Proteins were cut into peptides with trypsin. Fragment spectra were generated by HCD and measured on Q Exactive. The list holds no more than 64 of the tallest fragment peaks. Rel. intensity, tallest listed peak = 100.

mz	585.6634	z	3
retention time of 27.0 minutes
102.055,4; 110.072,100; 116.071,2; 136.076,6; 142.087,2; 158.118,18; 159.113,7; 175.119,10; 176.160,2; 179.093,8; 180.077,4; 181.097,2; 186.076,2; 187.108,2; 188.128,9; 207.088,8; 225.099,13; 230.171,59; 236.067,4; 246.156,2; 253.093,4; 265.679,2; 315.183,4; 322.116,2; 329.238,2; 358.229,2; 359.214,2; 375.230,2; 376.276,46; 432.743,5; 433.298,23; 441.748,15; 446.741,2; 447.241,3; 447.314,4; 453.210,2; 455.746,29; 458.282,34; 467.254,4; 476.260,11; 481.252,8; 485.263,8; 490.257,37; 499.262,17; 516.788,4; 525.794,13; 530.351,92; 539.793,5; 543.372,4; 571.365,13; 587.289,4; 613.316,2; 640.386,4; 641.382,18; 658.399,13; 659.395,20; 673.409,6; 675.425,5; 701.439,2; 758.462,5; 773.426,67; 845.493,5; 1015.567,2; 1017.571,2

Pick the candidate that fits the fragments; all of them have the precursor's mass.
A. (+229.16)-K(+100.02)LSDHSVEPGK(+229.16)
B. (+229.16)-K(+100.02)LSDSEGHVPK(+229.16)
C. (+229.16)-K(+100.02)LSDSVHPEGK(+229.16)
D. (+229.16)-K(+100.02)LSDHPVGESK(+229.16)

The answer is A. Matching the b and y ions to the spectrum gives 14 for A, 5 for B, 7 for C and 7 for D.

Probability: 0.90
Peak annotations:
102.055,imm. E
110.072,imm. H
159.113,int. SV-CO
187.108,int. SV
207.088,int. HS-H2O
225.099,int. HS
230.171,whole tag
253.093,int. DH
265.679,y3^2
376.276,y1
433.298,y2
446.741,b5-H2O^2
447.241,b5-H2O^2 13C
453.210,int. LSDH
455.746,b5^2
458.282,b1
490.257,b6-H2O^2
499.262,b6^2
530.351,y3
539.793,b7-H2O^2
543.372,a2
571.365,b2
613.316,b8^2
640.386,b3-H2O
641.382,y4-H2O
658.399,b3
659.395,y4
758.462,y5
773.426,b4
845.493,y6